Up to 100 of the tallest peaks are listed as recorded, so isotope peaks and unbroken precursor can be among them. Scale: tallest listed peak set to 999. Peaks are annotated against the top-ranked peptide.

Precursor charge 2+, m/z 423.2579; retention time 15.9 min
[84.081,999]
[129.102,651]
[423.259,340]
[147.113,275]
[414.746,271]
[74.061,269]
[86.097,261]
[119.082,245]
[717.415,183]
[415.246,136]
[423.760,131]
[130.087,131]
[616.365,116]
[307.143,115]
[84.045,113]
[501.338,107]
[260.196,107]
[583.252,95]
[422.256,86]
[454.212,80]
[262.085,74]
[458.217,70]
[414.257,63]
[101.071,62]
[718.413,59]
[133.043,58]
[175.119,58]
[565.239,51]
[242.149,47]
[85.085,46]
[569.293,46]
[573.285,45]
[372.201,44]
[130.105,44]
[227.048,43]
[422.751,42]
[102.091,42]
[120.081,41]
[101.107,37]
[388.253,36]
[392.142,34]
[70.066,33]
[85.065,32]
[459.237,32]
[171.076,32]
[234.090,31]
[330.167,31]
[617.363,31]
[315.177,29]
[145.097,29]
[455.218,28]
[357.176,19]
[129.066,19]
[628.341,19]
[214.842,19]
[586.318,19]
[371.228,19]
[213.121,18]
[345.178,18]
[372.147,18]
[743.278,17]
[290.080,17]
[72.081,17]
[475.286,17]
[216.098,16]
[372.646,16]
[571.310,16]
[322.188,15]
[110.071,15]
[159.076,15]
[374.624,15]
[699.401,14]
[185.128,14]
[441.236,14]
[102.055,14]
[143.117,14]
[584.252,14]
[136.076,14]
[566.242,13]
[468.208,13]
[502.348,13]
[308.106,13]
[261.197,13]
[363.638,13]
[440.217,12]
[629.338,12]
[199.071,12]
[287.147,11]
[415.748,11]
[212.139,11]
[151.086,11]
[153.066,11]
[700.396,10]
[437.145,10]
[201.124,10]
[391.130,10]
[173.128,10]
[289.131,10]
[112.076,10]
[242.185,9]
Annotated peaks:
y1 +K 147.113
y2 +I 260.196
y3 +Q 388.253
y4 +L 501.338
y5 +D 616.365
y6 +T 717.415
b3 +KTD 345.178
b5 +LQ 586.318
b6 +I 699.401
y1-H2O 129.102
y1-NH3 130.087
y2-H2O 242.185
y3-NH3 371.228
b2-H2O 212.139
b2-NH3 213.121
b4-NH3 441.236
b5-NH3 569.293
a1 101.107
precursor-H2O++ 414.257
precursor-NH3++ 414.746
precursor++ 423.259
int(TDL) 330.167
int(DLQ) 357.176
Imm-T 74.061
Imm-Q-NH3 84.045
Imm-K-NH3 84.081
Imm-L/I 86.097
Imm-Q 101.071
Imm-K-NH3 M+1 85.085
y1-H2O M+1 130.105
precursor-NH3++ M+1 415.246
precursor-NH3++ M+2 415.748
precursor++ M+1 423.760
y5 M+1 617.363
y6 M+1 718.413
Sequences that fit:
- KTDLQIK: almost certain, 99%
PTMs: none
Precursor mass error: -0.7 ppm
Explained intensity: 70%
Bond coverage: 6 of 6
Precursor neutral mass: 844.501 Da
Order not shown by the fragments: none

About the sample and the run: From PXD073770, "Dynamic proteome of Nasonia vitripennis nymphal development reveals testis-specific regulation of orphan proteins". The sample comes from Nasonia vitripennis. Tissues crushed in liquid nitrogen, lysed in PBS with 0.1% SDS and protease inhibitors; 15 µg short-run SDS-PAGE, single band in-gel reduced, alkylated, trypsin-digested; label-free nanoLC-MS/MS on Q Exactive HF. The peptides result from digestion with trypsin. Which instrument? Q Exactive HF.